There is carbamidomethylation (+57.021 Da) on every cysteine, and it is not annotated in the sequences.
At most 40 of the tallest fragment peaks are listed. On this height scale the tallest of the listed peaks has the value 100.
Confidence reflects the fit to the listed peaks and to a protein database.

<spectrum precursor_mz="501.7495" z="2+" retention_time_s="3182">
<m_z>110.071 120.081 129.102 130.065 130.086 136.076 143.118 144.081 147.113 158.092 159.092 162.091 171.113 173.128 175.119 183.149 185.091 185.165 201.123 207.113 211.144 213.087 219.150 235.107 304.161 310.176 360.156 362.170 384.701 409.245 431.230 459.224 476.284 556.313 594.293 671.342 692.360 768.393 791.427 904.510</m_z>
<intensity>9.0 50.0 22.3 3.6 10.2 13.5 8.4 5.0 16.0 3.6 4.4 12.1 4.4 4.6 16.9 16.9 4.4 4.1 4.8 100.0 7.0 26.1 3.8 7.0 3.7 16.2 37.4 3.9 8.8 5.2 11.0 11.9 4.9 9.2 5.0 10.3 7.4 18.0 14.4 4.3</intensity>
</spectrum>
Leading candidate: SFPDFVYK, probability 0.99
Modifications: none
Chemical formula: C50H67N9O13
Share of listed intensity explained: 70%
Bonds covered: 6 of 7
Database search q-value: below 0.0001
Source protein: Dihydropyrimidinase like 4 (DPYSL4, G1TQI2)
Taxon: Oryctolagus cuniculus
Observed mass: 1001.484 Da
Order not fixed by the main ion series: S1-F2
Annotated peaks:
  147.11 y1 +K
  310.18 y2 +Y
  409.25 y3 +V
  556.31 y4 +F
  671.34 y5 +D
  768.39 y6 +P
  384.70 y6++
  235.11 b2 +SF
  129.10 y1-H2O
  130.09 y1-NH3
  207.11 a2
  185.09 PD-CO internal
  213.09 PD internal
  360.16 FPD internal
  362.17 DFV internal
  459.22 PDFV internal
  120.08 F immonium
  136.08 Y immonium

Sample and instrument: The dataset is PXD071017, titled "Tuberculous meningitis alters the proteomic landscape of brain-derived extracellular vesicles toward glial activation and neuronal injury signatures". Source species: Oryctolagus cuniculus. Conditions of this sample: material: brain-derived extracellular vesicles. The protease used was trypsin. Recorded on Orbitrap Exploris 240.